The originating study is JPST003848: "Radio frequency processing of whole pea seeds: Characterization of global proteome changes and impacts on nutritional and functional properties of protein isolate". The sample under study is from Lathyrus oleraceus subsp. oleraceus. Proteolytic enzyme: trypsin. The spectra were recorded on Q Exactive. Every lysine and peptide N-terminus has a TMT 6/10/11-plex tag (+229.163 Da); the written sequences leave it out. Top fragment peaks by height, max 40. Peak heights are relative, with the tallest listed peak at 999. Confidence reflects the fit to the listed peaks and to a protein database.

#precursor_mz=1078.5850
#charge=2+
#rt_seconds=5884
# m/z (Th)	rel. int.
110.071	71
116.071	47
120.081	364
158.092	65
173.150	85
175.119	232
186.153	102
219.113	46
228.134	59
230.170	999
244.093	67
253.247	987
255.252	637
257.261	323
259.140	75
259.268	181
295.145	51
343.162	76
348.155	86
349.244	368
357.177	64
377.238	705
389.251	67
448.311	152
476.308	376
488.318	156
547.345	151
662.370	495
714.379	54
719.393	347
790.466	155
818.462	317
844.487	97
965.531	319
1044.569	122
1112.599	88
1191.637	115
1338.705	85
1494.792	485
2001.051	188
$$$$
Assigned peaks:
y1 +R: 175.119
y3 +LT: 389.251
y4 +V: 488.318
y7 +LNE: 844.487
y9 +AE: 1044.569
y10 +F: 1191.637
y11 +F: 1338.705
y13 +GV: 1494.792
b1 +F: 377.238
b2 +V: 476.308
b3 +A: 547.345
b4 +D: 662.370
b5 +G: 719.393
b6 +V: 818.462
b7 +F: 965.531
b8 +F: 1112.599
y1-NH3: 158.092
y2-NH3: 259.140
y6-NH3: 714.379
a1: 349.244
a2: 448.311
a6: 790.466
int FA: 219.113
int LN: 228.134
int NE: 244.093
int FF: 295.145
int NEV: 343.162
int FAE: 348.155
int ELN: 357.177
Imm-F: 120.081
cleaved tag: 230.170
Peptide call: FVADGVFFAELNEVLTR (0.99)
Mods: only the fixed ones
Molecular formula: C98[13C]4H155N22[15N]O28
Monoisotopic mass: 2155.1516 Da
Precursor mass error: +1.8 ppm
Explained intensity: 72%
Neutral mass: 2155.155 Da
Order taken from the database: A9-E10, L11-E13, L15-T16